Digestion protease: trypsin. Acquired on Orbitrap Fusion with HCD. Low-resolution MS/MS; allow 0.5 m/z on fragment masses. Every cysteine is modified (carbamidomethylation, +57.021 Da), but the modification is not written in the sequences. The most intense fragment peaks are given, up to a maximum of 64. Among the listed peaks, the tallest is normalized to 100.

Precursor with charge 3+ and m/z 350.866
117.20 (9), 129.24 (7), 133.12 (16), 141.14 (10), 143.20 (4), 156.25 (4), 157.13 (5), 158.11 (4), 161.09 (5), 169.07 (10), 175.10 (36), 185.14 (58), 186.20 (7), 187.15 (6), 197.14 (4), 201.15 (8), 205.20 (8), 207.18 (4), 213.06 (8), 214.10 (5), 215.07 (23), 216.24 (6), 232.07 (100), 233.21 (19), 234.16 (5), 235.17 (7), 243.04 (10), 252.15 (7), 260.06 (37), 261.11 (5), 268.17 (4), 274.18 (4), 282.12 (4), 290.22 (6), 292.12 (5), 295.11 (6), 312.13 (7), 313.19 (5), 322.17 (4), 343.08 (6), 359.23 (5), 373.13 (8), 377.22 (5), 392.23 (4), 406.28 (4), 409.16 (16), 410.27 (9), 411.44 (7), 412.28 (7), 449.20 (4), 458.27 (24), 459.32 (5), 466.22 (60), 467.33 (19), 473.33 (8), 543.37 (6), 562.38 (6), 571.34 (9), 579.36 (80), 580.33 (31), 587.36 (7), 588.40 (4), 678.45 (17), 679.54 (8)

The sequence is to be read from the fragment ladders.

A precursor at m/z 350.866 with charge 3+ means a neutral mass of 1049.576 Da.

y series, C-terminal end first, starting from the mass of water plus a proton (19.018):
y1 175.10: +156.08 = R
y2 312.13: +137.03 = H
y3 409.16: +97.03 = P
y4 466.22: +57.06 = G
y5 579.36: +113.14 = L/I
y6 678.45: +99.09 = V
What is left from the last y ion to MH+: 372.13 = perhaps W + W

Starting from a proton (1.007), the b series reads from the N-terminus:
b2 213.06: +212.05 = a gap that fits D + P, or L/I + V (order open)
b3 373.13: +160.07 = C(+57.02)

Putting the steps together: {212.05}CVLGPHR. This is not a full sequence. Any L could be I.

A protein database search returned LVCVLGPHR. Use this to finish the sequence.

- LV: calculated 212.152, observed 212.05
Whole peptide: calculated 1049.580 Da, measured 1049.576.

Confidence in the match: 0.99
Assignments: {"175.10": "y1 +R", "312.13": "y2 +H", "409.16": "y3 +P", "205.20": "y3 2+", "466.22": "y4 +G", "579.36": "y5 +L", "290.22": "y5 2+", "678.45": "y6 +V", "213.06": "b2 +LV", "373.13": "b3 +C", "295.11": "y2-NH3", "185.14": "a2", "467.33": "y4 isotope", "580.33": "y5 isotope", "679.54": "y6 isotope"}